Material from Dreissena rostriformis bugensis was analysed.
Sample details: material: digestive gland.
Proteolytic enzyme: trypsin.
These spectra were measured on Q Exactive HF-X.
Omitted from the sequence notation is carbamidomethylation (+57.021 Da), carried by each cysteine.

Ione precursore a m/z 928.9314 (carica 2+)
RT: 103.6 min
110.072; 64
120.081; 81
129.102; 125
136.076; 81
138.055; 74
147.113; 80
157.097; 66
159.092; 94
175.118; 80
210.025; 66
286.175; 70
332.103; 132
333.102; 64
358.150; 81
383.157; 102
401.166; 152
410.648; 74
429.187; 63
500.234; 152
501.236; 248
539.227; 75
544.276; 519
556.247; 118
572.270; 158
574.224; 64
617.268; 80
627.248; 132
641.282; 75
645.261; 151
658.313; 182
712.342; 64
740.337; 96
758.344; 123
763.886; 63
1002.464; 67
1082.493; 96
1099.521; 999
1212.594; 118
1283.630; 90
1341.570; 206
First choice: TDGGGWALPGGMVNPGENK - 0.90
Modifications: none
Matched intensity: 58%
Cleavages seen: 8 of 18
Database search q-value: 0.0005
Protein: Nudix hydrolase domain-containing protein (DPMN_008342, A0A9D4MZ36)
Position in protein: 150-168
Residues the ladder does not order: T1-G4, G5-W6, G10-V13, P15-N18
Annotated peaks: 1099.521 is y11 | 544.276 is y5 | 658.313 is y6 | 645.261 is b7 | 627.248 is b7-H2O | 129.102 is y1-H2O | 758.344 is b8 | 1212.594 is y12 | 740.337 is b8-H2O | 159.092 is imm(W) | 1283.630 is y13 | 358.150 is int. GGGW | 617.268 is a7 | 147.113 is y1 | 641.282 is y6-NH3 | 1002.464 is y10 | 574.224 is b6 | 763.886 is y15^2+